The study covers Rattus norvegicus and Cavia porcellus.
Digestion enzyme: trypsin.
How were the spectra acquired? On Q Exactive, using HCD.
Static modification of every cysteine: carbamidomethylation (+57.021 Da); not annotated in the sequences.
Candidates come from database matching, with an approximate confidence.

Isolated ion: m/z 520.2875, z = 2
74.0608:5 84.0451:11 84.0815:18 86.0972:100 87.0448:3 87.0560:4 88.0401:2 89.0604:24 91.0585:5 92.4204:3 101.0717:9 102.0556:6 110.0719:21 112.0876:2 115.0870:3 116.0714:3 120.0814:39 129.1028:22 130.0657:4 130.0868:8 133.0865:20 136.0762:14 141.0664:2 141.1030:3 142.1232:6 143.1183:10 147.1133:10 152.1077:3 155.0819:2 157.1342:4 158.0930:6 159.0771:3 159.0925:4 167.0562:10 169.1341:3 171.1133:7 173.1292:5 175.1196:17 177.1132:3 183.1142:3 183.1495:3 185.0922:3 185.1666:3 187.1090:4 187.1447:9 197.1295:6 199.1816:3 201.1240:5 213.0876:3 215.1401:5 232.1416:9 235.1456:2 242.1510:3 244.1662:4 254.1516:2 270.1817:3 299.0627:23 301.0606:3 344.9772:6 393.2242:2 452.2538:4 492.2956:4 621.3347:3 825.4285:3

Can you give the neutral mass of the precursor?
1038.560 Da. Working: subtract the proton mass 1.00728 from the m/z, then multiply by 2.

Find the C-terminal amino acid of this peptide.
Arginine, R.

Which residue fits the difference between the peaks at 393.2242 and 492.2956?
They sit 99.0714 apart, and that matches valine (V) (residue mass 99.0684).

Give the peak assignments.
  74.0608 imm. T
  84.0451 imm. E-H2O
  86.0972 imm. L/I
  102.0556 imm. E
  112.0876 imm. R-NH3
  120.0814 imm. F
  158.0930 y1-NH3+
  175.1196 y1+
  187.1447 a2+
  197.1295 b2-H2O+
  215.1401 b2+
  244.1662 a3+
  254.1516 b3-H2O+
  393.2242 y3+
  492.2956 y4+
  621.3347 y5+
  825.4285 y7+

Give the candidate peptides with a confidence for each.
LTGFEVFAR - firm, 99%

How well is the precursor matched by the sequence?
Against the calculated m/z of 520.2822, the error is +10.2 ppm.